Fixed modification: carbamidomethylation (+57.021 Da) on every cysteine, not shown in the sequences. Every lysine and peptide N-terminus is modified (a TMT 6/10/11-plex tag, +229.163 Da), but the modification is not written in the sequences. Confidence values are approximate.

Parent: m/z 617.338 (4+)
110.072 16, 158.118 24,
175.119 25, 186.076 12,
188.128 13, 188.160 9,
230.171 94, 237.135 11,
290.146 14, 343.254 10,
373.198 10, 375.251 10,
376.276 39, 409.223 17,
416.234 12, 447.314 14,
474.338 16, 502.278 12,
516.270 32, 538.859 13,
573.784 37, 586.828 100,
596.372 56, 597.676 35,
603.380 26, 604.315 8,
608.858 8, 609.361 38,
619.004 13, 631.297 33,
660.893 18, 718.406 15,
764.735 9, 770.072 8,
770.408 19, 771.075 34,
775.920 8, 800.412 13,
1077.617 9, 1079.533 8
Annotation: 376.276 -> y1 +K, 474.338 -> y4 2+ +TIK, 538.859 -> y5 2+ +E, 603.380 -> y6 2+ +E, 660.893 -> y7 2+ +N[Deamidated], 718.406 -> y8 2+ +D, 775.920 -> y9 2+ +D, 416.234 -> b2 +GE, 604.315 -> b4 +TS, 409.223 -> b6 2+ +GR, 516.270 -> b8 2+ +VD, 573.784 -> b9 2+ +D, 631.297 -> b10 2+ +N[Deamidated], 800.412 -> b6-NH3, 230.171 -> tag ion
Top hit: GETSGRVDDN[Deamidated]EETIKK
Conf.: 0.99
Backbone bonds with an ion: 10 of 15
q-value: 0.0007
Protein: Adenylate kinase isoenzyme 1 (Ak1, Q9R0Y5)
Location: 133-148
Observed mass: 2465.323 Da

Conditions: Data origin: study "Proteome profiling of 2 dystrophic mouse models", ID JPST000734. The sample was obtained from Mus musculus. Sample details: strain: C57BL/6 background; material: tibialis anterior muscle; health: mixed: healthy and Duchenne muscular dystrophy models; time: 16 weeks of age; multiplexed genotypes: wild type, mdx, mdx52 (3 mice each); fraction: IEF fraction 40. Protease: trypsin. Mass spectrometer: Q Exactive. Fragmentation method: HCD.